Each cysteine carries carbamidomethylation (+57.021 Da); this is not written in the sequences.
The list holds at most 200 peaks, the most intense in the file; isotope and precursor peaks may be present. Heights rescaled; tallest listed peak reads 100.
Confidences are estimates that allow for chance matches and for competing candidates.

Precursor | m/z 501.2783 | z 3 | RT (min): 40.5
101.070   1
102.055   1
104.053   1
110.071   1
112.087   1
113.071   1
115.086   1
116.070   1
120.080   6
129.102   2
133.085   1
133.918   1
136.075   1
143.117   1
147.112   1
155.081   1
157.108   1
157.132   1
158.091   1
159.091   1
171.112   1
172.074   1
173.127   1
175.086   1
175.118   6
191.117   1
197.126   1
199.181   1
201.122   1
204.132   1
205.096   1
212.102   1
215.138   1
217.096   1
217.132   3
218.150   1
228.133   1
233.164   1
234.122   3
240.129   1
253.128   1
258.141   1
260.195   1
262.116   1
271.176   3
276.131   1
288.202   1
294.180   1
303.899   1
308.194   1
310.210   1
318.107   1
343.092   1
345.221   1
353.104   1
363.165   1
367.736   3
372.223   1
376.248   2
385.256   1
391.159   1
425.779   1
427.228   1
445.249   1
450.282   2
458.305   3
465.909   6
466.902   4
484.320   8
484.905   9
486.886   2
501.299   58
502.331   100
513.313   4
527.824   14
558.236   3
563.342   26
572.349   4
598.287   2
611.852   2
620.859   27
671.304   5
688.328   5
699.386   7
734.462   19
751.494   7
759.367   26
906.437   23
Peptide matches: {"NFDAGFVPLRLPR": "99%"}
Calculated monoisotopic mass: 1500.8201 Da
Share of listed intensity explained: 29%
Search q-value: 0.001
From protein: Methionine aminopeptidase 2 (PPAR00522_LOCUS16391, A0A7S0YJQ9)
Position in protein: 385-397
Measured neutral mass: 1500.813 Da
Identified fragments:
112.087 → immonium R-NH3
120.080 → immonium F
157.108 → y1-H2O
158.091 → y1-NH3
175.118 → y1
197.126 → internal VP
205.096 → internal GF
234.122 → a2
262.116 → b2
271.176 → y4^2+
276.131 → internal AGF
310.210 → internal VPL
367.736 → y6-NH3^2+
376.248 → y6^2+
385.256 → y3
391.159 → internal FDAG
425.779 → y7^2+
527.824 → y9^2+
563.342 → y10^2+
611.852 → y11-H2O^2+
620.859 → y11^2+
734.462 → y6-NH3
751.494 → y6

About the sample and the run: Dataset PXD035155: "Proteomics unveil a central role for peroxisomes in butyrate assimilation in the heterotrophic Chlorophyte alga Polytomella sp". The sample was sourced from Polytomella sp. SAG 198.80. The digesting enzyme was trypsin. Instrument for these spectra: Q Exactive HF.